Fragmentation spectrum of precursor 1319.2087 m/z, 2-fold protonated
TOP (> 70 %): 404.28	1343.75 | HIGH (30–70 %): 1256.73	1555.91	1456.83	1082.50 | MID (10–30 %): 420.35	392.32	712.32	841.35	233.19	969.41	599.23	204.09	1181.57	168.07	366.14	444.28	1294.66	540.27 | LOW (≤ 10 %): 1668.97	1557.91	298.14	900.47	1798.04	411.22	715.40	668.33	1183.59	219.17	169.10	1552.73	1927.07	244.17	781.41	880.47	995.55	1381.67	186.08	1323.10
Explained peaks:
m/z 169.10: int(PA)
m/z 244.17: y2
m/z 298.14: int(PAE)
m/z 411.22: int(PAEL)
m/z 444.28: y4
m/z 540.27: int(PAELE)
m/z 599.23: b6
m/z 668.33: int(PAELEQ)
m/z 712.32: b7
m/z 715.40: y7
m/z 841.35: b8
m/z 969.41: b9
m/z 1082.50: b10
m/z 1181.57: b11
m/z 1256.73: y12
m/z 1294.66: b12
m/z 1343.75: y13
m/z 1381.67: b13
m/z 1456.83: y14
m/z 1555.91: y15
m/z 1668.97: y16
Sequence: N(deam)ADPAELEQIVLSPAFILAAESLPK
Confidence in the match: 85%
PTMs: deamidation on N1; Formula: C120H193N27O39; Matched intensity: 61%; Cleavages seen: 11 of 24; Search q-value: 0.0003; Protein's organism: Homo sapiens; Order taken from the database: N1-E6, P14-L18, A19-E21, S22-L23, P24-K25

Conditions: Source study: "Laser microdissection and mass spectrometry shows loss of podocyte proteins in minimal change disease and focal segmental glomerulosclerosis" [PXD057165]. The sample was obtained from Homo sapiens. Recorded for this sample: material: kidney glomeruli (laser-microdissected, FFPE biopsy); clinical group: membranous nephropathy. Peptides were generated by digestion with trypsin. Instrument | Q Exactive.